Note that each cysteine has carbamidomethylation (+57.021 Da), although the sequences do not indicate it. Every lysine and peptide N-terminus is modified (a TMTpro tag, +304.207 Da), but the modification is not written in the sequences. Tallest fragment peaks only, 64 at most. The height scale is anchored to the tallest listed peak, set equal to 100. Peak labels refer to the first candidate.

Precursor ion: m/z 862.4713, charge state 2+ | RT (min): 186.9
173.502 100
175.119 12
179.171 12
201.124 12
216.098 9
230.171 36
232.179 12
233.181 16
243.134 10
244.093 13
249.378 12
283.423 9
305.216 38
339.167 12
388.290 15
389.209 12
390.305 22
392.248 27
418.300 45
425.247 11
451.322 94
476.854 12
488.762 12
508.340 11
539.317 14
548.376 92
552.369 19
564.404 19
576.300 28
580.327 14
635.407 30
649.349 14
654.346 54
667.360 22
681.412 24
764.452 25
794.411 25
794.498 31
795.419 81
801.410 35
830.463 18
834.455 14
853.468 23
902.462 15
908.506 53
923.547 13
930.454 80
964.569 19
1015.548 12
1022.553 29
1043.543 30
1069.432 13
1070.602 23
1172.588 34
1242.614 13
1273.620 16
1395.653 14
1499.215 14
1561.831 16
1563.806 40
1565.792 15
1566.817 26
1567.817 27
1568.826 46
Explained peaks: y1 +K (451.322); y2 +T (552.369); y3 +E (681.412); y4 +I (794.498); y5 +E (923.547); y6 +F (1070.602); b1 +S (392.248); b2 +F (539.317); b3 +D (654.346); b4 +F (801.410); b5 +E (930.454); b6 +I (1043.543); b7 +E (1172.588); b8 +T (1273.620); a5 (902.462); a6 (1015.548); precursor-H2O++ (853.468); cleaved tag (305.216)
Peptide: SFDFEIETK
Assignment confidence: 0.99
PTMs: only the fixed ones | Formula: C67[13C]14H124N12[15N]4O24 | Calculated monoisotopic mass: 1722.9325 Da | Bonds covered: 8 of 8 | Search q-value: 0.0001 | Protein: FACT complex subunit SSRP1 (Ssrp1, Q08943) | Position in protein: 388-396

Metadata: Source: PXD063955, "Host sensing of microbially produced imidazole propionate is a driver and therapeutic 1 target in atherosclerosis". Species: Mus musculus. Enzyme: trypsin. Note that the data were acquired on Orbitrap Fusion with HCD fragmentation.